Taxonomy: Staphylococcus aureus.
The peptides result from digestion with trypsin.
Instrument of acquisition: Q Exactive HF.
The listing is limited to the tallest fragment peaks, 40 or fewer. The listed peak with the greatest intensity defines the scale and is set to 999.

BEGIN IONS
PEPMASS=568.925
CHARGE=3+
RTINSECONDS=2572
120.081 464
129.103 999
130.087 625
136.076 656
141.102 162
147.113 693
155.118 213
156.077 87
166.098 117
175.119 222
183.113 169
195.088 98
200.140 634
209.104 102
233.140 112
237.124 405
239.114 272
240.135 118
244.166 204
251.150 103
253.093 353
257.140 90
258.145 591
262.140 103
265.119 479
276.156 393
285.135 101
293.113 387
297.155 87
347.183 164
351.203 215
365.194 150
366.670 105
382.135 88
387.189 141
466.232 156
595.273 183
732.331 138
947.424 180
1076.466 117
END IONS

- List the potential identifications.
  NIHTYEGGTHEDGFK, confident, 99%

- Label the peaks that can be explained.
  y1 (147.113) | y3 (351.203) | y5 (595.273) | y6 (732.331) | y6^2 (366.670) | y9 (947.424) | y10 (1076.466) | b3 (365.194) | y1-H2O (129.103) | y1-NH3 (130.087) | b3-H2O (347.183) | a2 (200.140) | internal TY-CO (237.124) | internal HT (239.114) | internal IH (251.150) | internal TY (265.119) | internal YE (293.113) | internal HED (382.135) | imm F (120.081) | imm Y (136.076)

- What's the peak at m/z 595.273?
  That peak, m/z 595.273, is y5: the last 5 residues (EDGFK), charge 1+.